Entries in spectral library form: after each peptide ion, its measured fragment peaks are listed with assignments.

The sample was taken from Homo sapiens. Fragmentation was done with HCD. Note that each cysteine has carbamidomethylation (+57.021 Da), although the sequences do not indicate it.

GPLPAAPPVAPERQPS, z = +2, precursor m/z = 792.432
1316.701 12.1 [y13], 1219.635 5.5 [y12], 1148.607 10.9 [y11], 1077.569 100.0 [y10], 1062.560 8.2,
1061.538 5.7, 1060.549 11.3 [y10-NH3], 1056.536 2.7, 980.518 34.5 [y9], 950.500 5.6,
893.451 5.4, 892.459 8.6, 883.463 9.3 [y8], 875.463 5.0, 858.443 4.8,
821.413 4.9, 815.412 2.7, 794.417 4.0, 784.394 27.3 [y7], 760.456 6.5,
752.418 10.4, 747.403 5.4, 713.357 32.8 [y6], 706.843 4.3, 690.378 7.8,
681.441 4.5, 612.370 2.7, 539.288 58.7 [y10++], 508.293 2.6, 507.297 12.2 [b6],
490.763 9.0 [y9++], 489.282 6.0 [b6-H2O], 487.263 9.9 [y4], 479.298 38.6 [a6], 442.268 4.4,
436.255 6.9 [b5], 414.269 4.2, 408.260 5.2 [a5], 404.224 4.7, 394.211 8.8,
365.218 18.9 [b4], 339.203 4.1, 337.224 11.0 [a4], 337.187 6.5 [int PAAP], 329.182 7.4,
322.188 2.7, 311.208 6.3, 311.172 4.9, 297.156 13.3, 294.181 13.4 [int PPV],
268.166 12.3 [b3], 258.108 2.6, 252.134 8.7, 250.155 5.8 [b3-H2O], 244.166 6.1,
240.134 34.9 [int PAA], 226.118 15.0, 218.150 7.4, 215.139 5.3, 213.086 4.5,
212.140 5.3, 212.103 4.5, 211.144 6.9, 203.103 10.5 [y2], 201.124 9.0,
200.140 6.5, 199.108 6.5, 197.128 11.5, 195.113 8.2, 186.123 8.4,
185.092 4.4 [y2-H2O], 183.149 9.8, 183.113 6.3, 181.097 6.3, 175.119 26.0,
173.128 6.1, 173.092 2.6, 171.113 4.9, 169.134 9.6, 169.097 35.0,
167.118 5.1, 158.093 4.8, 155.082 40.6 [b2], 147.113 17.6, 143.118 5.7,
141.102 20.3, 136.076 19.7, 130.086 10.4, 130.065 5.6, 129.102 67.9,
129.066 5.0, 127.087 30.9 [a2], 126.055 6.2, 120.081 24.9, 116.071 4.2,
115.087 9.3, 112.088 2.6 [immonium R-NH3], 110.072 31.6, 102.055 8.2 [immonium E], 101.072 8.0 [immonium Q]
ID confidence: very strong, 99%